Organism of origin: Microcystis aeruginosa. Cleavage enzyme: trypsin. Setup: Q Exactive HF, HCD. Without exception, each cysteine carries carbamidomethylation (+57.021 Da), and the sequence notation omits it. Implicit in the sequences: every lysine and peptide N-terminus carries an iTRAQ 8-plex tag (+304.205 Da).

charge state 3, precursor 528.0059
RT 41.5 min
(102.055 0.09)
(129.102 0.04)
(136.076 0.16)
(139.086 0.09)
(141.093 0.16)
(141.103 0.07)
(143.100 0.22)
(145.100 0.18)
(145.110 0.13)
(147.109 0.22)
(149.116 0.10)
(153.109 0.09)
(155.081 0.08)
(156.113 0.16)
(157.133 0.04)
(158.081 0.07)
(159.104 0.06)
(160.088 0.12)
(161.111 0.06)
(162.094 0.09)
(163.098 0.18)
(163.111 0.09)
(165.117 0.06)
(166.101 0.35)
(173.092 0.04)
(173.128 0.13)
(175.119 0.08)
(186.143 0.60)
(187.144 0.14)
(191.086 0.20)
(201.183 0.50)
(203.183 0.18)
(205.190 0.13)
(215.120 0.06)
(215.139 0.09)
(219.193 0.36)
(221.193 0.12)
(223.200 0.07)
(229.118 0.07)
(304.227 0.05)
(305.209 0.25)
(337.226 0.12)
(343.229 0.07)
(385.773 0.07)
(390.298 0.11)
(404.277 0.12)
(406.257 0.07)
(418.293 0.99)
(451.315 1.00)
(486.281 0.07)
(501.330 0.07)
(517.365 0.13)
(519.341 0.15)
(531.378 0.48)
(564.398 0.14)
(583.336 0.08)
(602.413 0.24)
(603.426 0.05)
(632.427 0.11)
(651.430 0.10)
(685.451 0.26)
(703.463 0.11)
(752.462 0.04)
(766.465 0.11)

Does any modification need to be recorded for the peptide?
Negative.

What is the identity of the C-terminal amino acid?
K, that is, lysine.

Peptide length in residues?
It has 9 residues.

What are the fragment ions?
mz,ion
305.209,whole tag
390.298,a1
418.293,b1
451.315,y1
531.378,b2
564.398,y2
602.413,b3
651.430,y3
685.451,b4-H2O
703.463,b4

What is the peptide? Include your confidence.
LIATLDSIK
P(correct): 0.99

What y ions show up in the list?
y1, y2 and y3.

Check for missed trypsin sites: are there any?
Count: 0.

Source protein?
Mce/MlaD domain-containing protein (MAE_35560, B0JNE8), residues 301 to 309.

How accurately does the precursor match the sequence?
The m/z calculates to 528.0060, so the error is -0.3 ppm.